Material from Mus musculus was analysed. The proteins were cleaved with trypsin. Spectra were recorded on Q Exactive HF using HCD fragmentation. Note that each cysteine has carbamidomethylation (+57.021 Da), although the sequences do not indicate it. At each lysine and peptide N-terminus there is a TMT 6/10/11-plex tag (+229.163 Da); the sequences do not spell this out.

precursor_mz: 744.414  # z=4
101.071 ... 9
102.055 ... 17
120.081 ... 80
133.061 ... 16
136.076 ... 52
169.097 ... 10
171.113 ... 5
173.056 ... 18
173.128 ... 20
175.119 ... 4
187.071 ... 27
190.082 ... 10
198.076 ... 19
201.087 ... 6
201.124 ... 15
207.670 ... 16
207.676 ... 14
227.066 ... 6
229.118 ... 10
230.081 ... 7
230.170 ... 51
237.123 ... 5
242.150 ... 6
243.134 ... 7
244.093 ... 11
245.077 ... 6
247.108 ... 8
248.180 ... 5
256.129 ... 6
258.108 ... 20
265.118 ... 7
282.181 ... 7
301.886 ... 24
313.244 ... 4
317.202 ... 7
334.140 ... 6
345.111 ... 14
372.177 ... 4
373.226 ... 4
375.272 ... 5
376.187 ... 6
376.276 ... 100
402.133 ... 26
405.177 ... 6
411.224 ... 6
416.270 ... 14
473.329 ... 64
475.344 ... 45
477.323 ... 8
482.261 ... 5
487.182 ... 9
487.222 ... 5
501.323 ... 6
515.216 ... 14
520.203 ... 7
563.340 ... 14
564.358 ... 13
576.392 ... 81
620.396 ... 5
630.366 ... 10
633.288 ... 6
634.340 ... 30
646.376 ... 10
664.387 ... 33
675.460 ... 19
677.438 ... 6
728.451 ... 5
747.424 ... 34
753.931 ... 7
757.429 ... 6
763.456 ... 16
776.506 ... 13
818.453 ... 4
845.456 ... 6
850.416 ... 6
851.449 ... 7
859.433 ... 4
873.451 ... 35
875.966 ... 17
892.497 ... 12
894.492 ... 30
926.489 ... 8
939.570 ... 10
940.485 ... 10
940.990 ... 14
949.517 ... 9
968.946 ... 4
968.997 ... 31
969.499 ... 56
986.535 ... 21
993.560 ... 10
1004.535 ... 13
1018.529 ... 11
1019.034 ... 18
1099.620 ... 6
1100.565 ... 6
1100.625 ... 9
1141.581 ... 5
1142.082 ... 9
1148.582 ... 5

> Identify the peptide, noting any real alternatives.
#1 SVFTVEGAEKEDEGVYTVTVK (99%)

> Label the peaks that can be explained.
imm E 102.055, imm F 120.081, imm Y 136.076, cleaved tag 230.170, int. EGA 258.108, b1 317.202, y1 376.276, b2 416.270, y2 475.344, b3 563.340, y3 576.392, b4-H2O 646.376, b4 664.387, y4 675.460, b10++ 753.931, b5 763.456, y5 776.506, b11++ 818.453, b12++ 875.966, b6 892.497, y6 939.570, b13++ 940.485, b13++ iso1 940.990, b7 949.517, b14++ 968.997, b14++ iso1 969.499, b15++ 1018.529, b15++ iso1 1019.034, b17-H2O++ 1141.581, b17-NH3++ 1142.082

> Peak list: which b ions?
b1, b2, b3, b4, b5, b6, b7, b10, b11, b12, b13, b14 and b15.

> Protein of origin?
Myosin-binding protein C, cardiac-type (Mybpc3, O70468), residues 730 to 750.